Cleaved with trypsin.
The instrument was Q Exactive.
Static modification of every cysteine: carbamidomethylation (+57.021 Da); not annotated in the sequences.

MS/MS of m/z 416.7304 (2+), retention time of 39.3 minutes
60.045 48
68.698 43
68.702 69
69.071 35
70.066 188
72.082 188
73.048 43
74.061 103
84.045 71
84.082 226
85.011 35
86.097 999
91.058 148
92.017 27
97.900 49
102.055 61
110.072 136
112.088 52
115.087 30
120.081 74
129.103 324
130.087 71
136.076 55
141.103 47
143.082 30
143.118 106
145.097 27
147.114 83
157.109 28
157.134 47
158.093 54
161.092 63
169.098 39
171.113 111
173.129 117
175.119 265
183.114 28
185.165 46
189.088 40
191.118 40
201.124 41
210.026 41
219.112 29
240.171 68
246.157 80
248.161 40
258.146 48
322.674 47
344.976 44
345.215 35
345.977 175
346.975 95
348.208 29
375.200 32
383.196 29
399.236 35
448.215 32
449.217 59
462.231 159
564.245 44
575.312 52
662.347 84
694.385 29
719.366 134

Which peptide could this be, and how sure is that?
IGSLSEAR
Confidence: 99%

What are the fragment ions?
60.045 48 immonium S
68.698 43 none
68.702 69 none
69.071 35 none
70.066 188 none
72.082 188 none
73.048 43 none
74.061 103 none
84.045 71 immonium E-H2O
84.082 226 none
85.011 35 none
86.097 999 immonium L/I
91.058 148 none
92.017 27 none
97.900 49 none
102.055 61 immonium E
110.072 136 none
112.088 52 immonium R-NH3
115.087 30 none
120.081 74 none
129.103 324 none
130.087 71 none
136.076 55 none
141.103 47 none
143.082 30 none
143.118 106 a2
145.097 27 none
147.114 83 none
157.109 28 y1-H2O
157.134 47 none
158.093 54 y1-NH3
161.092 63 none
169.098 39 none
171.113 111 b2
173.129 117 none
175.119 265 y1
183.114 28 none
185.165 46 none
189.088 40 none
191.118 40 none
201.124 41 none
210.026 41 none
219.112 29 none
240.171 68 none
246.157 80 y2
248.161 40 none
258.146 48 b3
322.674 47 y6-H2O++
344.976 44 none
345.215 35 none
345.977 175 none
346.975 95 none
348.208 29 none
375.200 32 y3
383.196 29 none
399.236 35 none
448.215 32 none
449.217 59 none
462.231 159 y4
564.245 44 none
575.312 52 y5
662.347 84 y6
694.385 29 none
719.366 134 y7

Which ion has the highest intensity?
The identity of the m/z 86.097 peak is immonium L/I: the immonium ion of leucine or isoleucine.